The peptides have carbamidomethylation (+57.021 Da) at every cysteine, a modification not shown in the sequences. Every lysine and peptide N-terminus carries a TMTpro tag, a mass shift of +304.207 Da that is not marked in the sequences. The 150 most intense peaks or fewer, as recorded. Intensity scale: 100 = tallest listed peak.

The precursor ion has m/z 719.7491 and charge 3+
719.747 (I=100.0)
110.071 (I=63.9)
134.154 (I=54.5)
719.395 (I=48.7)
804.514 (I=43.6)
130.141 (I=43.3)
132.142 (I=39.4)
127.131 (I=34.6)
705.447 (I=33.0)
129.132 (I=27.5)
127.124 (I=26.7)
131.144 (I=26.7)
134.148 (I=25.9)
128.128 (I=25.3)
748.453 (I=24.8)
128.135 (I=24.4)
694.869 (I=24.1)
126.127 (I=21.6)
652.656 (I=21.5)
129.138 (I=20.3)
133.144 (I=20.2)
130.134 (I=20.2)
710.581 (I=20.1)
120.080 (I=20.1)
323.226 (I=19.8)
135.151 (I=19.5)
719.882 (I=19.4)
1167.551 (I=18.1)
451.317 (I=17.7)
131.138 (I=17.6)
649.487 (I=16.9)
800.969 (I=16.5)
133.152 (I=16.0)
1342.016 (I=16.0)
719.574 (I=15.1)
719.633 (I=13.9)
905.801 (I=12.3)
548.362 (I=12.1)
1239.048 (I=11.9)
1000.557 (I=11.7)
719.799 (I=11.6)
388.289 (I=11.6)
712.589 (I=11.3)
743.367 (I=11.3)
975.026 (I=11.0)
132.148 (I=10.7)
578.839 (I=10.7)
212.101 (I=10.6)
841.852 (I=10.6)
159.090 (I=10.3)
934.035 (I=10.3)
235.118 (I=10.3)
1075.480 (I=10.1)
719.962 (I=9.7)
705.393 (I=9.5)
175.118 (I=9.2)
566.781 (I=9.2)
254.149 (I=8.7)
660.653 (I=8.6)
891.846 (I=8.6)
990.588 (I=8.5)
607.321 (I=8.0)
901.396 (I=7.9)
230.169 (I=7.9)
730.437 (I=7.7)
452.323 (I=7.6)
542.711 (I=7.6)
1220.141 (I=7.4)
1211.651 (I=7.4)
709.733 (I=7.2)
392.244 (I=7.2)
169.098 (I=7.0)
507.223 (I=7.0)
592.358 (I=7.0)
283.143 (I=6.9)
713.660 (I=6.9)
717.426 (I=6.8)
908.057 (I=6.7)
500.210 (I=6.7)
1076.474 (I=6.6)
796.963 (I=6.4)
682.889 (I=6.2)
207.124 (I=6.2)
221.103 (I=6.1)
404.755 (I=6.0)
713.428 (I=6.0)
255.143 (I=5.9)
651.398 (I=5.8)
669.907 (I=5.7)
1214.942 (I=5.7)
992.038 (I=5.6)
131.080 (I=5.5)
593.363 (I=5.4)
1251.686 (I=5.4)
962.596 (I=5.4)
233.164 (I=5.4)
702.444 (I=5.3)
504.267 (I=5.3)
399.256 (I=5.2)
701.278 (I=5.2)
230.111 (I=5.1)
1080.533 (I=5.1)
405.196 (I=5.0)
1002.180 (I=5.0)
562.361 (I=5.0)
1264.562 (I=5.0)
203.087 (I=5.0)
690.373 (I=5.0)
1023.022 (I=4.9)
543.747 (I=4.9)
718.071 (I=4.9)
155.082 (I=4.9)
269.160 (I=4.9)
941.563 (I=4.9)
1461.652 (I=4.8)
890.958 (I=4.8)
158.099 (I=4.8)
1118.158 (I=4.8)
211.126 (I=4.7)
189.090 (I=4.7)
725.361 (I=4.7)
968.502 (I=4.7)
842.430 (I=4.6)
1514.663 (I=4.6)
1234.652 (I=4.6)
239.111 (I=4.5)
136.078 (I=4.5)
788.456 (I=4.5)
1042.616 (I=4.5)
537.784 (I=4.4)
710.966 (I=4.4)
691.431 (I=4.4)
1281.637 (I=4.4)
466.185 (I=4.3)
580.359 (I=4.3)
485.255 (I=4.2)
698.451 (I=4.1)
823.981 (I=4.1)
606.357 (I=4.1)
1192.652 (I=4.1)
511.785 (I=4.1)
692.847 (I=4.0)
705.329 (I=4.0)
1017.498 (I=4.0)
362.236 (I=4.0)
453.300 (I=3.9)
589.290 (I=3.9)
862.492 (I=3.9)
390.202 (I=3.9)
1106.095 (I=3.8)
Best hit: SSLIVWHPANPAEK
Assignment confidence: 0.99
Close rivals: -
Modified residues: only the fixed ones
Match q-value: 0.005
Precursor neutral mass: 2156.225 Da
Order not shown by the fragments: S2-L3, H7-A9
Labelled peaks:
m/z 451.317: y(1)
m/z 580.359: y(2)
m/z 651.398: y(3)
m/z 748.453: y(4)
m/z 862.492: y(5)
m/z 392.244: b(1)
m/z 592.358: b(3)
m/z 705.447: b(4)
m/z 804.514: b(5)
m/z 990.588: b(6)
m/z 705.393: b(10) 2+
m/z 730.437: y(4)-H2O
m/z 962.596: a(6)
m/z 719.747: prec 3+
m/z 110.071: Imm-H
m/z 159.090: Imm-W
m/z 126.127: tag reporter
m/z 127.124: tag reporter
m/z 127.131: tag reporter
m/z 128.128: tag reporter
m/z 128.135: tag reporter
m/z 129.132: tag reporter
m/z 129.138: tag reporter
m/z 130.134: tag reporter
m/z 130.141: tag reporter
m/z 131.138: tag reporter
m/z 131.144: tag reporter
m/z 132.142: tag reporter
m/z 132.148: tag reporter
m/z 133.144: tag reporter
m/z 133.152: tag reporter
m/z 134.148: tag reporter
m/z 134.154: tag reporter
m/z 135.151: tag reporter
m/z 452.323: y(1) isotope
m/z 593.363: b(3) isotope

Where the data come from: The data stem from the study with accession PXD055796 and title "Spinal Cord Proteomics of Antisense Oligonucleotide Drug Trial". The analysed material came from Homo sapiens. Conditions of this sample: run type: fraction series; material: spinal cord tissue; extract: high-pH reversed-phase peptide fraction; fraction: 23. Protease used: trypsin. Acquisition details: instrument Orbitrap Astral, fragmentation HCD.